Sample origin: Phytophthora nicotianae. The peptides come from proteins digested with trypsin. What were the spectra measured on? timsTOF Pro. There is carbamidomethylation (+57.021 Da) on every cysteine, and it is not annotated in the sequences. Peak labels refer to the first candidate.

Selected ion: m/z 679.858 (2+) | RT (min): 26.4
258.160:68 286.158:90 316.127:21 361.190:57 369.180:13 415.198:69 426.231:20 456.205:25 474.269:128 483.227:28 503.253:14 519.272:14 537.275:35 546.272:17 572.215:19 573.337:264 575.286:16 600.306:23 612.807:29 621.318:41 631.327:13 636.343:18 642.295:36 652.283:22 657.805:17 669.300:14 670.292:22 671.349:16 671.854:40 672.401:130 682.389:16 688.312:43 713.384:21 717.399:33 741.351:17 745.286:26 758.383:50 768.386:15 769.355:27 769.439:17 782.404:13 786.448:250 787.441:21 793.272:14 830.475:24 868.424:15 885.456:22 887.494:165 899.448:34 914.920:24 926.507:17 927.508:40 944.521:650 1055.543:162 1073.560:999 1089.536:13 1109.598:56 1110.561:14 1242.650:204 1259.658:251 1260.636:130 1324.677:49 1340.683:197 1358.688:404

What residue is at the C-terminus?
Residue: arginine (R).

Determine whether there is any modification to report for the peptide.
The answer is no.

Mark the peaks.
361.19 y3; 474.27 y4; 573.34 y5; 672.40 y6; 786.45 y7; 887.49 y8; 944.52 y9; 1073.56 y10; 537.28 y10++; 1259.66 y11; 286.16 b2; 415.20 b3; 885.46 b8; 926.51 y9-H2O; 1055.54 y10-H2O; 621.32 y11-H2O++; 669.30 b6-H2O; 670.29 b6-NH3; 769.36 b7-NH3; 868.42 b8-NH3; 1110.56 b10-NH3; 258.16 a2; 671.35 precursor-NH3++

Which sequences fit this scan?
VWEGTNVVLEGR
Confidence in the match: 99%
Could also be: none found

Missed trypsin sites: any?
No site was missed.

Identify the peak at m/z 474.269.
What appears at m/z 474.269 is y4, namely the last 4 residues (LEGR), charge 1+.

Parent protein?
Nucleoside diphosphate kinase (AM587_10009963, W2IY18), residues 76 to 87.